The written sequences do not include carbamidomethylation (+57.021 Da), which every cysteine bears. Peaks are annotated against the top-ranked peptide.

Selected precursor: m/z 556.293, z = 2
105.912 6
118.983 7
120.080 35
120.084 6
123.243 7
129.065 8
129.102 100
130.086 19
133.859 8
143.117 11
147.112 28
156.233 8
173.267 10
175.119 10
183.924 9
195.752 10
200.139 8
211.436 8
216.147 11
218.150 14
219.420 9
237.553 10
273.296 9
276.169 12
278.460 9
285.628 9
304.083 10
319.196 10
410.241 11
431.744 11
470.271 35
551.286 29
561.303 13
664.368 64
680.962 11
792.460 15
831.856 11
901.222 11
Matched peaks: 147.112 y1, 218.150 y2, 319.196 y3, 551.286 y5, 664.368 y6, 792.460 y7, 470.271 y8 2+, 561.303 b5, 129.102 y1-H2O, 130.086 y1-NH3, 200.139 y2-H2O, 276.169 internal FK, 120.080 imm. F
Shortlist:
1) GDFKITMTAK (99%)
Mods: none | Chemical formula: C49H82N12O15S | Cleavages seen: 7 of 9 | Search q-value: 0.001 | From protein: PKD domain containing protein (Fjoh_1410, A5FK25) | Residues: 88-97 | Species: Flavobacterium johnsoniae | Neutral mass: 1110.571 Da | Order taken from the database: G1-D2, T6-M7

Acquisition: The sample derives from Flavobacterium johnsoniae UW101. Experimental condition: strain: UW101; extract: SDS-PAGE gel bands, trypsin digest. Proteolysis was carried out with trypsin. The experiment used Orbitrap Fusion Lumos as its mass spectrometer.